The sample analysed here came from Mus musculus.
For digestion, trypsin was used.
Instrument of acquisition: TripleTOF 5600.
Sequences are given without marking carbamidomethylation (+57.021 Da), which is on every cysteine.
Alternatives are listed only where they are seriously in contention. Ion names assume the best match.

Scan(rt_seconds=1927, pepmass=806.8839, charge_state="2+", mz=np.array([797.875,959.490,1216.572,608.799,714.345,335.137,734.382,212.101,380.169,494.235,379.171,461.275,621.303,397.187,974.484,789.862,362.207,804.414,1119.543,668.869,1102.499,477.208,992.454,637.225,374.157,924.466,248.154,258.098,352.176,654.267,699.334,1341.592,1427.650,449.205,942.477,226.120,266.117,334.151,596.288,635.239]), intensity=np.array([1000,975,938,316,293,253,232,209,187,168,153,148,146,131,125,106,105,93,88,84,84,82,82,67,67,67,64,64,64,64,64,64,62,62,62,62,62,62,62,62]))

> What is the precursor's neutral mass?
It comes to 1611.753 Da, via (m/z − 1.00728) × 2.

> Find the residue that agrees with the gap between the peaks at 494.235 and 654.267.
Taking the difference yields 160.032, in agreement with cysteine (C) with carbamidomethylation, residue mass 160.031.

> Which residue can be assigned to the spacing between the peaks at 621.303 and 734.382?
The interval measures 113.079 and matches leucine or isoleucine (L/I), residue mass 113.084.

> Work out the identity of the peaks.
362.21  y3
461.28  y4
621.30  y5
734.38  y6
959.49  y8
1119.54  y9
1216.57  y10
608.80  y10++
1427.65  y12
714.35  y12++
397.19  b4
494.24  b5
654.27  b6
992.45  b9
942.48  y8-NH3
1102.50  y9-NH3
266.12  b3-NH3
379.17  b4-H2O
477.21  b5-NH3
797.88  p-H2O++
212.10  int. PN
226.12  int. PQ
596.29  int. PCPQL

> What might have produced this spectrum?
QGPNPCPQLCVNTK, 0.99

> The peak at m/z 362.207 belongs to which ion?
It is y3 at m/z 362.207: the last 3 residues (NTK), charge 1+.

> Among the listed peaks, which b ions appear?
b4, b5, b6 and b9.